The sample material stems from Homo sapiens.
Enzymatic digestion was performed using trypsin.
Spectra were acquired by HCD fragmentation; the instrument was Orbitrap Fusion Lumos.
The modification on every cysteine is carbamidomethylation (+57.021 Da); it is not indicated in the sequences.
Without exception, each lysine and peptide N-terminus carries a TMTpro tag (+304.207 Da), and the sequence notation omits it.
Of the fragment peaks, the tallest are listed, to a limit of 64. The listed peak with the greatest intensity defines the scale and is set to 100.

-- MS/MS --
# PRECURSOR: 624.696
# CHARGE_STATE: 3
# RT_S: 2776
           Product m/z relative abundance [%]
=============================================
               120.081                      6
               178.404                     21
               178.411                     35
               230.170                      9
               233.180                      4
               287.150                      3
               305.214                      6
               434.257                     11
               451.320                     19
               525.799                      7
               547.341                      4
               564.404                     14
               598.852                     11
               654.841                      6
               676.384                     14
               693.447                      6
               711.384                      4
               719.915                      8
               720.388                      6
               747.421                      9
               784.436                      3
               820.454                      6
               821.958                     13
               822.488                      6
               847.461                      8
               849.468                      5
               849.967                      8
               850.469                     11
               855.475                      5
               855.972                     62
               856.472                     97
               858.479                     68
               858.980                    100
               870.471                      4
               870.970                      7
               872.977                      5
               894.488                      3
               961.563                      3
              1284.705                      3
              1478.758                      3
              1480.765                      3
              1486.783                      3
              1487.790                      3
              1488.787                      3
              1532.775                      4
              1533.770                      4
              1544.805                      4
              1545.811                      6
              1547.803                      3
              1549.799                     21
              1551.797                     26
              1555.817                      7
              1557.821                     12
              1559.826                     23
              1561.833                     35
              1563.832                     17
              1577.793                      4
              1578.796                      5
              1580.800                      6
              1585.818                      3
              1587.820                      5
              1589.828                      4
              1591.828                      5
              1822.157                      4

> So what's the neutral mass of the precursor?
1871.066 Da. Working: subtract the proton mass 1.00728 from the m/z, then multiply by 3.

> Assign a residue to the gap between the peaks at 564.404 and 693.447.
The distance between the peaks is 129.043, which fits the residue mass of glutamate (E), 129.043.

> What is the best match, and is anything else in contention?
* ELEAFREELK	very high, 99%

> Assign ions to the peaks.
120.08 [Imm-F], 305.21 [tag ion], 434.26 [b1], 451.32 [y1], 525.80 [b6++], 547.34 [b2], 564.40 [y2], 598.85 [y7++], 654.84 [b8++], 676.38 [b3], 693.45 [y3], 711.38 [b9++], 719.92 [y9++], 747.42 [b4], 822.49 [y4], 894.49 [b5], 961.56 [y5-NH3]